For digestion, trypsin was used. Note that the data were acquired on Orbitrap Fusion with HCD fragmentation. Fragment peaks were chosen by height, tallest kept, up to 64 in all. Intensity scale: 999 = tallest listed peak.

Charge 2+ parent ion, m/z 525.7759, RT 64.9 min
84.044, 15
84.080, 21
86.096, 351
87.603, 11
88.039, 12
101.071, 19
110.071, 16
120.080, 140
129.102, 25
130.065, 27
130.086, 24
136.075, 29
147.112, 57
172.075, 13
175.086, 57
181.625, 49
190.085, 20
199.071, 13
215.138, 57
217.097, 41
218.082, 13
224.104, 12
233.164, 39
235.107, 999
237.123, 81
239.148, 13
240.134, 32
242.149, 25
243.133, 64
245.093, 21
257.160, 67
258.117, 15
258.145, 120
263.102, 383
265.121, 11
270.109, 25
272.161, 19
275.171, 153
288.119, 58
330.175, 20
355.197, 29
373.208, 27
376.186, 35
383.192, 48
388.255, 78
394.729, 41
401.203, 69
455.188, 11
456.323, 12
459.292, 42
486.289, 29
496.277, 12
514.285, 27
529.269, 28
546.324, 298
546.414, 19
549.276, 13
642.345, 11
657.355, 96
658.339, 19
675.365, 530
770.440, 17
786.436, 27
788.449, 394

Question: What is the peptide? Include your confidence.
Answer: DFIESAIQK
P(correct): 0.99
Other candidates: -

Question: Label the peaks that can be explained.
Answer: 147.11 (y1); 275.17 (y2); 388.26 (y3); 459.29 (y4); 546.32 (y5); 675.37 (y6); 788.45 (y7); 394.73 (y7(2+)); 263.10 (b2); 376.19 (b3); 129.10 (y1-18); 130.09 (y1-17); 257.16 (y2-18); 258.15 (y2-17); 657.36 (y6-18); 658.34 (y6-17); 770.44 (y7-18); 245.09 (b2-18); 88.04 (a1); 235.11 (a2); 215.14 (internal-IE-28); 242.15 (internal-IQ); 243.13 (internal-IE); 270.11 (internal-ESA-18); 272.16 (internal-SAI); 288.12 (internal-ESA); 401.20 (internal-IESA); 84.04 (imm(E-18)); 84.08 (imm(K-17)); 86.10 (imm(L/I)); 101.07 (imm(Q)); 120.08 (imm(F))

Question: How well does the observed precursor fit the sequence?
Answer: theoretical_mz=525.7769; error=-2.0 ppm.

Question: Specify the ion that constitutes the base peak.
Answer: m/z 235.107 is labelled a2, which refers to the first 2 residues (DF), charge 1+, minus CO.

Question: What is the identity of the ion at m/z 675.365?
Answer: The identity of the m/z 675.365 peak is y6: the last 6 residues (ESAIQK), charge 1+.